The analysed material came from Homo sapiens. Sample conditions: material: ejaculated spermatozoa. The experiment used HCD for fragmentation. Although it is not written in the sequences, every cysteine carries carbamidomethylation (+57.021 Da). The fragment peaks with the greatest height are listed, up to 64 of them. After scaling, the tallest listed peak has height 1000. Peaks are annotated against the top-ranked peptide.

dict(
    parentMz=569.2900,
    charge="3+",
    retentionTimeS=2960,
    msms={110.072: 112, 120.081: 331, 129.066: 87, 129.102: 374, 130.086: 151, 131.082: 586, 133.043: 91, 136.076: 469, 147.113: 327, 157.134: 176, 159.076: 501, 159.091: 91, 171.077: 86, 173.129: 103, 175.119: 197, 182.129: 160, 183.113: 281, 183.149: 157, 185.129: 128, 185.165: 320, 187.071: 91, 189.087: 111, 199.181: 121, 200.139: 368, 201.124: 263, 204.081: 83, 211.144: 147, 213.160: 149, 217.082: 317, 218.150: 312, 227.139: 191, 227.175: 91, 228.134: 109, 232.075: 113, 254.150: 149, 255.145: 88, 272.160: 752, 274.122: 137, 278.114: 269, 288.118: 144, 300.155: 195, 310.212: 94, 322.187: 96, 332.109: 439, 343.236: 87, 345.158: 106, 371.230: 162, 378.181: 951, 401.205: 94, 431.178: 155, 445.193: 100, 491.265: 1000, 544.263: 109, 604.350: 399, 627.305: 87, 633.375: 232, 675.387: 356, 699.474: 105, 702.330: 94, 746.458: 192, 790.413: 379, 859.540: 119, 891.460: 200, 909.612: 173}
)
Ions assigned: {"147.113": "y1 +K", "218.150": "y2 +A", "378.181": "y3 +C", "491.265": "y4 +I", "604.350": "y5 +I", "675.387": "y6 +A", "790.413": "y7 +D", "891.460": "y8 +T", "159.076": "b2 +SA", "272.160": "b3 +L", "371.230": "b4 +V", "702.330": "b7 +TDD", "129.102": "y1-H2O", "130.086": "y1-NH3", "200.139": "y2-H2O", "201.124": "y2-NH3", "254.150": "b3-H2O", "131.082": "a2", "343.236": "a4", "157.134": "int. AL-CO", "185.129": "int. AL", "185.165": "int. LV-CO", "187.071": "int. DA", "189.087": "int. TD-CO", "199.181": "int. II-CO", "204.081": "int. CA-CO", "213.160": "int. LV", "217.082": "int. TD", "227.175": "int. II", "232.075": "int. CA", "274.122": "int. IC", "288.118": "int. TDA", "300.155": "int. DAI", "332.109": "int. TDD", "345.158": "int. ICA", "401.205": "int. LTDA", "431.178": "int. VTDD", "445.193": "int. TDDL", "133.043": "imm. C(cam)"}
Possible sequences:
1. SALVTDDLTDAIICAK	probable
Precursor mass error: -7.2 ppm; Intensity explained: 72%; Backbone bonds with an ion: 12 of 15; From protein: Lysozyme-like protein 2 (LYZL2, Q7Z4W2); Location: 99-114; Taxon: Homo sapiens; Order not fixed by the main ion series: S1-A2, T5-D7